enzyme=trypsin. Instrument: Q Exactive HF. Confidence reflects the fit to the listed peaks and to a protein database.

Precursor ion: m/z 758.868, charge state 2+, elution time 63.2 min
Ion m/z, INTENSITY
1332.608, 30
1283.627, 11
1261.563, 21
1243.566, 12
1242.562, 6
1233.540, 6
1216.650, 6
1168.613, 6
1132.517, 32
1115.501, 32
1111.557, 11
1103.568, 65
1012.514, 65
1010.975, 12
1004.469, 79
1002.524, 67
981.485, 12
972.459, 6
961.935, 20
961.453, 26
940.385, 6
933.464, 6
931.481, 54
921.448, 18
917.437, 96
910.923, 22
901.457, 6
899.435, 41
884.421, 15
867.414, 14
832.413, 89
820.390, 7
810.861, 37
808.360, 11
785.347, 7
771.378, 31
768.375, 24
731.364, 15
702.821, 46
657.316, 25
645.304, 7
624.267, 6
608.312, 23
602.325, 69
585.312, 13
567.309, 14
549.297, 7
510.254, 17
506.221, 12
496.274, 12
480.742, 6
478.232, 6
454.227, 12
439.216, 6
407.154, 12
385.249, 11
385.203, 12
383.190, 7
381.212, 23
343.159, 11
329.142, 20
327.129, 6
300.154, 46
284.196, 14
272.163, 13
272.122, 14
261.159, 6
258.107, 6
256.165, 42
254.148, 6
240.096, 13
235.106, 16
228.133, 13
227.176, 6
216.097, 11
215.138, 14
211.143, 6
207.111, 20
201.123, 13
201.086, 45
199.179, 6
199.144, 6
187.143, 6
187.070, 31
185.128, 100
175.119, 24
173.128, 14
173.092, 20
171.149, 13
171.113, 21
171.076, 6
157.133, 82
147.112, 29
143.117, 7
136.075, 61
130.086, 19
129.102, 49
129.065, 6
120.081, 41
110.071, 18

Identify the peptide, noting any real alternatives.
ALAEQSPYFESFK - 0.99

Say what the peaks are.
147.112 y1, 381.212 y3, 510.254 y4, 657.316 y5, 820.390 y6, 917.437 y7, 1004.469 y8, 1132.517 y9, 1261.563 y10, 1332.608 y11, 185.128 b2, 256.165 b3, 385.203 b4, 129.102 y1-H2O, 130.086 y1-NH3, 899.435 y7-H2O, 1115.501 y9-NH3, 1243.566 y10-H2O, 157.133 a2, 329.142 int AEQ, 624.267 int PYFES, 120.081 immonium F, 136.075 immonium Y
Likely interfering peptide: EGLLTAVTEPATTGR (2+), giving 175.119 y1, 187.070 b2, 300.154 b3, 602.325 y6, 731.364 y7, 832.413 y8, 931.481 y9, 1002.524 y10, 1103.568 y11, 1216.650 y12